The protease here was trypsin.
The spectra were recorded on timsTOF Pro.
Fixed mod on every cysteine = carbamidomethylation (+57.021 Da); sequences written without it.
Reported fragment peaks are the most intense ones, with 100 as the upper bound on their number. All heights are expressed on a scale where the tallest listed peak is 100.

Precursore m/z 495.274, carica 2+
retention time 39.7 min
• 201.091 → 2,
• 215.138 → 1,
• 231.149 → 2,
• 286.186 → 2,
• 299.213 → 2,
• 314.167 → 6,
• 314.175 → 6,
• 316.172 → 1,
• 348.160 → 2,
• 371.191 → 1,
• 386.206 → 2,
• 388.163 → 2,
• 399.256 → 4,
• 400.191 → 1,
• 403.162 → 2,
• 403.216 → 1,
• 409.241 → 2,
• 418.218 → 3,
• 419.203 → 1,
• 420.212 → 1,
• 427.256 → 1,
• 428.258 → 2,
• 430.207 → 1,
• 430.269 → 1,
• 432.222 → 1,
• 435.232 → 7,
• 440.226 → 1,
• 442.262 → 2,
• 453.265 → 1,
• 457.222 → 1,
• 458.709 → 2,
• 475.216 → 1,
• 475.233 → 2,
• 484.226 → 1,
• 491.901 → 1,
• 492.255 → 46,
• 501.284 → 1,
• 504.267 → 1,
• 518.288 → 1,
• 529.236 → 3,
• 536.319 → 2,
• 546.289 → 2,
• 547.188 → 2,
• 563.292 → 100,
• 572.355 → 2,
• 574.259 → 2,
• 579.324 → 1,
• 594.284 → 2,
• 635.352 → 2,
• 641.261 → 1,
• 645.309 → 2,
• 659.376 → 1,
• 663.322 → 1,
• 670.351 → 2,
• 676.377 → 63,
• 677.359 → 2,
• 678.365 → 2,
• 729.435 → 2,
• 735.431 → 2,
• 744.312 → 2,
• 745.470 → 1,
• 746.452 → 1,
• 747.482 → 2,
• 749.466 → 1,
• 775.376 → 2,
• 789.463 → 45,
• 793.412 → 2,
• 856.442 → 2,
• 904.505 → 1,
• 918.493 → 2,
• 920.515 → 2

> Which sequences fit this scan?
AELIAGPYR, 0.99

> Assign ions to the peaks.
b2 (201.091), b3 (314.175), b4-H2O (409.241), b4 (427.256), y3 (435.232), y4-NH3 (475.233), y4 (492.255), y5 (563.292), y6 (676.377), y7 (789.463), y8 (918.493)

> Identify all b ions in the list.
b2, b3 and b4.

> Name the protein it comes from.
L-glutamate gamma-semialdehyde dehydrogenase (BKM63_09760, A0A1J7CK39), residues 111 to 119; it is shared, with other genes numbering 1.